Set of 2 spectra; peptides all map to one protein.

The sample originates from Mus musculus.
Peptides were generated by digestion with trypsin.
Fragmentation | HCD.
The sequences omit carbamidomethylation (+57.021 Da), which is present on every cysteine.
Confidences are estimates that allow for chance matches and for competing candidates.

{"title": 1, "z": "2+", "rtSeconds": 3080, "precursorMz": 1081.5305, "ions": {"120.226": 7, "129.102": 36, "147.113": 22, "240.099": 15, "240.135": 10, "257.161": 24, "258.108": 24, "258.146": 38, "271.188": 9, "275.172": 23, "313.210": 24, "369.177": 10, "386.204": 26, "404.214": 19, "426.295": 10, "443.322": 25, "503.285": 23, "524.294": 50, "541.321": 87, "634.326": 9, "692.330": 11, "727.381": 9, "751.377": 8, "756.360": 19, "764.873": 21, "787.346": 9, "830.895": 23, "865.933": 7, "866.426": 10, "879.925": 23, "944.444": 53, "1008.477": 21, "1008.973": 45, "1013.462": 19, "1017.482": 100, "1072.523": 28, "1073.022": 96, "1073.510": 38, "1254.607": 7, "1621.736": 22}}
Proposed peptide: RRLDGESSELQEQMVEQK
P(correct): 99%
Close rivals: none in contention
Peak annotations: 1073.022 precursor-NH3^2, 541.321 b4, 944.444 b16^2, 524.294 b4-NH3, 1008.973 b17^2 iso1, 258.146 y2-NH3, 129.102 y1-H2O, 1072.523 precursor-H2O^2, 386.204 y3-H2O, 313.210 b2, 257.161 y2-H2O, 258.108 int. QE, 503.285 y4, 879.925 b15^2, 275.172 y2, 147.113 y1, 1621.736 y14, 1008.477 b17^2, 764.873 b13^2, 404.214 y3, 756.360 b13-NH3^2, 1013.462 b9-NH3, 240.099 int. QE-H2O, 692.330 b12-NH3^2, 426.295 b3, 727.381 b6, 634.326 y5, 1254.607 b11-NH3

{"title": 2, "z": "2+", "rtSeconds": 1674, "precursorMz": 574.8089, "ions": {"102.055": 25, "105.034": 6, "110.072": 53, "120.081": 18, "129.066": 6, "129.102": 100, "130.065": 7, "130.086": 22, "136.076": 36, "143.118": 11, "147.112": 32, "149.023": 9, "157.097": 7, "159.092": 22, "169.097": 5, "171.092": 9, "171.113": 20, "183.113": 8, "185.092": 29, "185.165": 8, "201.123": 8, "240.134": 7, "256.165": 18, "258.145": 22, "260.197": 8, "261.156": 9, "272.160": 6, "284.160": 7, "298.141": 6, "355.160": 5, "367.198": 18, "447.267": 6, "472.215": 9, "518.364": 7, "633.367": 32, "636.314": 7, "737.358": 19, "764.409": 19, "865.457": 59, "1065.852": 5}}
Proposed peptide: (+42.01)-AAVTMSVSGRK
P(correct): 99%
Close rivals: none in contention
Peak annotations: 129.102 y1-H2O, 865.457 y8, 147.112 y1, 633.367 y6, 185.092 b2, 130.086 y1-NH3, 764.409 y7, 367.198 b4-H2O, 256.165 a3, 284.160 b3, 157.097 a2, 272.160 int. AVT, 447.267 y4

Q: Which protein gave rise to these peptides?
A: Myosin-14 (Myh14, Q6URW6).